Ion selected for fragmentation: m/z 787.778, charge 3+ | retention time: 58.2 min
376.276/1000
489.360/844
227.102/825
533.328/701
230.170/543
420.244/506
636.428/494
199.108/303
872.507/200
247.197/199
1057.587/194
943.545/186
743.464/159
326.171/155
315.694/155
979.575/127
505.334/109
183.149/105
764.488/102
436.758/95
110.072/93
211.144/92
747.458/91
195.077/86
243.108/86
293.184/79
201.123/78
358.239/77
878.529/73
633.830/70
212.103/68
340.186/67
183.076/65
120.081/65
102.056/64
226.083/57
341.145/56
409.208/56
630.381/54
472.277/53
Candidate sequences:
1. [TMT6plex]-W[Trp->Kynurenin]LPLEANPEVTNQFLK[TMT6plex], probability 90%
Mods: a TMT 6/10/11-plex tag on the N-terminus, oxidation to kynurenine on W1 and a TMT 6/10/11-plex tag on K16; Molecular formula: C104[13C]8H175N23[15N]2O30; Residues the ladder does not order: P8-V10
Ions assigned:
376.28  y1
489.36  y2
636.43  y3
764.49  y4
878.53  y5
979.58  y6
420.24  b1
533.33  b2
630.38  b3
743.46  b4
872.51  b5
943.55  b6
1057.59  b7
747.46  y4-NH3
505.33  a2
183.15  int LP-CO
199.11  int PE-CO
201.12  int VT
211.14  int LP
212.10  int NP
227.10  int PE
243.11  int NQ
326.17  int PEV
340.19  int PLE
341.15  int NPE
102.06  imm(E)
120.08  imm(F)
230.17  intact tag

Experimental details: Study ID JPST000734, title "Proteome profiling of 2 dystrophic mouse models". This sample is of Mus musculus origin. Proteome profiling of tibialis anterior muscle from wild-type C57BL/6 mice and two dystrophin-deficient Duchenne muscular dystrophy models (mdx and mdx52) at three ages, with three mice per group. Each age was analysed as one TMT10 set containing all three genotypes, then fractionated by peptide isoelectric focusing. The proteins had been digested by trypsin. Recorded with HCD fragmentation (instrument: Q Exactive).